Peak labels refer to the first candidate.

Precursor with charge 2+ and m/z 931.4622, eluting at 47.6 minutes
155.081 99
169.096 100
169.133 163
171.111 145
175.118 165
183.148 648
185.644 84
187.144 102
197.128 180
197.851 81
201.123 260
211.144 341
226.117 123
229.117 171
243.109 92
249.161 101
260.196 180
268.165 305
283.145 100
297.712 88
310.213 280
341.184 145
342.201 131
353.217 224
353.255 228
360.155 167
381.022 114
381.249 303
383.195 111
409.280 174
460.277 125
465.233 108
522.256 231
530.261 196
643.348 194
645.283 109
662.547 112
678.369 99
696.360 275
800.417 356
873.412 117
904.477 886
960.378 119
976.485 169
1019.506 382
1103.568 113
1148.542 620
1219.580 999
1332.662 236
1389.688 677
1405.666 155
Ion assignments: 260.20 is y2 | 460.28 is y4 | 904.48 is y8 | 1019.51 is y9 | 1148.54 is y10 | 1219.58 is y11 | 1332.66 is y12 | 1389.69 is y13 | 800.42 is y15²⁺ | 360.16 is b3 | 530.26 is b5 | 643.35 is b6 | 171.11 is internal LG | 183.15 is internal PL-CO | 211.14 is internal PL | 268.17 is internal PLG | 381.25 is internal PLGL | 383.20 is internal DPLG | 645.28 is internal PEAFAE
Peptide: FDPLGLAEDPEAFAELK, 0.99
PTMs: none; Elemental formula: C86H128N18O28; Monoisotopic mass: 1860.9145 Da; Precursor error: -2.5 ppm; Matched intensity: 60%; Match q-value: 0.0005; Precursor neutral mass: 1860.910 Da; Residues whose order the peaks leave open: F1-D2, P10-F13, A14-E15, L16-K17

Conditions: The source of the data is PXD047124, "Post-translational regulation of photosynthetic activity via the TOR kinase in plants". The sample was prepared from Nicotiana benthamiana. Proteins were subjected to digestion with trypsin. How were the spectra acquired? On Q Exactive, using HCD.